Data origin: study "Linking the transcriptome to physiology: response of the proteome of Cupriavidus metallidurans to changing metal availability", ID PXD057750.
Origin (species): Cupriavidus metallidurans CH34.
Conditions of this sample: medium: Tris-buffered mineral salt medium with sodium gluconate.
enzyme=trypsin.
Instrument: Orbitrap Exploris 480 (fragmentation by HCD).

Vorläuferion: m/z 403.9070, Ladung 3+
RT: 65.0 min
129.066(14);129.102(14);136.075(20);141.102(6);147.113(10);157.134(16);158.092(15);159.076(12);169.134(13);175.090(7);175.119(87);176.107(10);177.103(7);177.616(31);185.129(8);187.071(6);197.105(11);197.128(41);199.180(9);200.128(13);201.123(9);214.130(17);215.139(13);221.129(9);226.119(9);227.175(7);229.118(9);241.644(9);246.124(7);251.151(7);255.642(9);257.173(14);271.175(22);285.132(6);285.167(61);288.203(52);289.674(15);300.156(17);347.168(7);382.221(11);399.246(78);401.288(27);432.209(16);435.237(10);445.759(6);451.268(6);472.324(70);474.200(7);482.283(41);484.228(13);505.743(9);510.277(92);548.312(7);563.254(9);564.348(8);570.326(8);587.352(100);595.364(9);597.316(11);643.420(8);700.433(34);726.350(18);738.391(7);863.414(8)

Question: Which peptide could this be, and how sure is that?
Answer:
- GRAPQIDALLR (near certain)

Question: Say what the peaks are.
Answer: 175.12 y1, 288.20 y2, 401.29 y3, 472.32 y4, 587.35 y5, 700.43 y6, 214.13 b2, 285.17 b3, 382.22 b4, 510.28 b5, 255.64 b5²⁺, 738.39 b7, 158.09 y1-NH3, 271.18 y2-NH3, 570.33 y5-NH3, 197.11 b2-NH3, 257.17 a3, 482.28 a5, 157.13 internal-AL-CO, 159.08 internal-DA-CO, 185.13 internal-AL, 187.07 internal-DA, 199.18 internal-LL-CO, 201.12 internal-ID-CO, 226.12 internal-PQ, 227.18 internal-LL, 229.12 internal-ID, 300.16 internal-IDA
Probable second peptide in the scan: EIFTDFHELHGDR/4 at m/z 404.69, with 347.17 y3, 484.23 y4, 726.35 y6, 863.41 y7